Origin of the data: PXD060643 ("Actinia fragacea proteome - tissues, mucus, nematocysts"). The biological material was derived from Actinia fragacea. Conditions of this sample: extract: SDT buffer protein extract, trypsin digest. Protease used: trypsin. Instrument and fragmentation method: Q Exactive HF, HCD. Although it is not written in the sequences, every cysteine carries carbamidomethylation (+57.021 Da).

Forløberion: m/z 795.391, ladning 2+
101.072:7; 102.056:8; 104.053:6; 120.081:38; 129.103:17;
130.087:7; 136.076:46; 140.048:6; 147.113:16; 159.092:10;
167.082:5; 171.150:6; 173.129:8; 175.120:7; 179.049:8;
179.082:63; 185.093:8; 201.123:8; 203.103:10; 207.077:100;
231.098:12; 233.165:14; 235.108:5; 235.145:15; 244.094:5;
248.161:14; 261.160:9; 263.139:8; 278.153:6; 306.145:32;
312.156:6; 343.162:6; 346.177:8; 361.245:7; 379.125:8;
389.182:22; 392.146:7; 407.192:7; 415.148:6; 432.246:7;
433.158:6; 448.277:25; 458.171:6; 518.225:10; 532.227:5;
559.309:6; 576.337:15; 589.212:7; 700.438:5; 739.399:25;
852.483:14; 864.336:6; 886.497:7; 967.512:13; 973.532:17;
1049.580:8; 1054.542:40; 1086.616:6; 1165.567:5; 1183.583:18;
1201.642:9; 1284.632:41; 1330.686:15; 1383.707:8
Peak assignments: 207.077 [b1], 179.082 [a1], 136.076 [imm(Y)], 1284.632 [y11], 1054.542 [y9], 306.145 [b2], 448.277 [y4], 739.399 [y6], 389.182 [b3-H2O], 1183.583 [y10], 129.103 [y1-H2O], 147.113 [y1], 576.337 [y5], 852.483 [y7], 248.161 [y2], 967.512 [y8], 231.098 [int TE], 518.225 [b4-H2O], 203.103 [int TE-CO], 1383.707 [y12], 201.123 [int VT], 173.129 [int VT-CO], 102.056 [imm(E)], 361.245 [y3], 101.072 [imm(Q)], 407.192 [b3], 130.087 [y1-NH3], 433.158 [int TESD], 559.309 [y5-NH3], 278.153 [a2], 1165.567 [y10-H2O]
Best match: [Carbamyl]-YVTESDLYQSLTK (0.85)
Elemental formula: C70H108N16O26; Explained intensity: 68%; Cleavages seen: 12 of 12; Protein match: Spectrin alpha chain, non-erythrocytic 1-like (LOC116308157, A0A6P8J9G7); Position in protein: 2364-2376; Observed mass: 1588.767 Da